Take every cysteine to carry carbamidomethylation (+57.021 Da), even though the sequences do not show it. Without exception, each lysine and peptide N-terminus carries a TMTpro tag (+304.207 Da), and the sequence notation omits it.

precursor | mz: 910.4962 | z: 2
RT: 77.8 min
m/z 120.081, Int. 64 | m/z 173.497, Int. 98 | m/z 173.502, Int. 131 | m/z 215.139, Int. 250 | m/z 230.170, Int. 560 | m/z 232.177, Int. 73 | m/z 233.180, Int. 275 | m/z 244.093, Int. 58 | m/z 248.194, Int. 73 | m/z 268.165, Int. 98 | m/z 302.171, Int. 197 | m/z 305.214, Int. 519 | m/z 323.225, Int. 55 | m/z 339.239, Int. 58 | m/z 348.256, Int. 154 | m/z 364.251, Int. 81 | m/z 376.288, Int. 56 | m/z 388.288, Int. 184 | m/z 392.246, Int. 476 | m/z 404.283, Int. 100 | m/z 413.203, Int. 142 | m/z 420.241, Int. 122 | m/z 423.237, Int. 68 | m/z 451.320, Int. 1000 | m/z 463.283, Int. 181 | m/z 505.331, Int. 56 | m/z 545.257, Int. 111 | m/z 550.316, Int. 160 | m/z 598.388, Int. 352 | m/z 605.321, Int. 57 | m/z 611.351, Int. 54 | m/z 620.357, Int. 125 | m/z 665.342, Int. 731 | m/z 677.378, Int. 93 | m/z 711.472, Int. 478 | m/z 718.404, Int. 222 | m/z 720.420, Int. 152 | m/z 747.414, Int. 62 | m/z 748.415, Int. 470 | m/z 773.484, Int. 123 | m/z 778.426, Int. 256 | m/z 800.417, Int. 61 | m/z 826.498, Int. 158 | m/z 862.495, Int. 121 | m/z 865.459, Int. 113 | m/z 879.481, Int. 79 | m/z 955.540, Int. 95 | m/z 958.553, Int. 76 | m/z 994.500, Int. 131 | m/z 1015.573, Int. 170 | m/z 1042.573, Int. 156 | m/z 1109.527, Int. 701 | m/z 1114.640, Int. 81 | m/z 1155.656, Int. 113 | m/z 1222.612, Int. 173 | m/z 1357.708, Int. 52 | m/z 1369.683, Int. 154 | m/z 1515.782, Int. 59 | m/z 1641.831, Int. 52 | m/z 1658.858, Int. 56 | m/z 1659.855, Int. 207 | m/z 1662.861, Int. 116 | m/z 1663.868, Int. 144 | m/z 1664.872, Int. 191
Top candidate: SASDLSEDLFK, 0.99
PTMs: only the fixed ones | Precursor error: -4.5 ppm | Matched intensity: 52% | Measured neutral mass: 1818.978 Da | Residues whose order the peaks leave open: none
Matched peaks:
m/z 120.081, Int. 64 F immonium | m/z 173.497, Int. 98 unknown | m/z 173.502, Int. 131 unknown | m/z 215.139, Int. 250 unknown | m/z 230.170, Int. 560 unknown | m/z 232.177, Int. 73 unknown | m/z 233.180, Int. 275 unknown | m/z 244.093, Int. 58 unknown | m/z 248.194, Int. 73 unknown | m/z 268.165, Int. 98 unknown | m/z 302.171, Int. 197 unknown | m/z 305.214, Int. 519 tag ion | m/z 323.225, Int. 55 unknown | m/z 339.239, Int. 58 unknown | m/z 348.256, Int. 154 unknown | m/z 364.251, Int. 81 a1 | m/z 376.288, Int. 56 unknown | m/z 388.288, Int. 184 unknown | m/z 392.246, Int. 476 b1 | m/z 404.283, Int. 100 unknown | m/z 413.203, Int. 142 unknown | m/z 420.241, Int. 122 unknown | m/z 423.237, Int. 68 unknown | m/z 451.320, Int. 1000 y1 | m/z 463.283, Int. 181 b2 | m/z 505.331, Int. 56 unknown | m/z 545.257, Int. 111 unknown | m/z 550.316, Int. 160 b3 | m/z 598.388, Int. 352 y2 | m/z 605.321, Int. 57 unknown | m/z 611.351, Int. 54 unknown | m/z 620.357, Int. 125 unknown | m/z 665.342, Int. 731 b4 | m/z 677.378, Int. 93 unknown | m/z 711.472, Int. 478 y3 | m/z 718.404, Int. 222 unknown | m/z 720.420, Int. 152 unknown | m/z 747.414, Int. 62 unknown | m/z 748.415, Int. 470 unknown | m/z 773.484, Int. 123 unknown | m/z 778.426, Int. 256 b5 | m/z 800.417, Int. 61 unknown | m/z 826.498, Int. 158 y4 | m/z 862.495, Int. 121 unknown | m/z 865.459, Int. 113 b6 | m/z 879.481, Int. 79 unknown | m/z 955.540, Int. 95 y5 | m/z 958.553, Int. 76 unknown | m/z 994.500, Int. 131 b7 | m/z 1015.573, Int. 170 unknown | m/z 1042.573, Int. 156 y6 | m/z 1109.527, Int. 701 b8 | m/z 1114.640, Int. 81 unknown | m/z 1155.656, Int. 113 y7 | m/z 1222.612, Int. 173 b9 | m/z 1357.708, Int. 52 y9 | m/z 1369.683, Int. 154 b10 | m/z 1515.782, Int. 59 unknown | m/z 1641.831, Int. 52 unknown | m/z 1658.858, Int. 56 unknown | m/z 1659.855, Int. 207 unknown | m/z 1662.861, Int. 116 unknown | m/z 1663.868, Int. 144 unknown | m/z 1664.872, Int. 191 unknown

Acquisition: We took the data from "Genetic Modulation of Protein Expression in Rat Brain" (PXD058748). Sample species: Rattus norvegicus. Recorded for this sample: material: whole brain. The digesting enzyme was trypsin. Note that the data were acquired on Orbitrap Fusion with HCD fragmentation.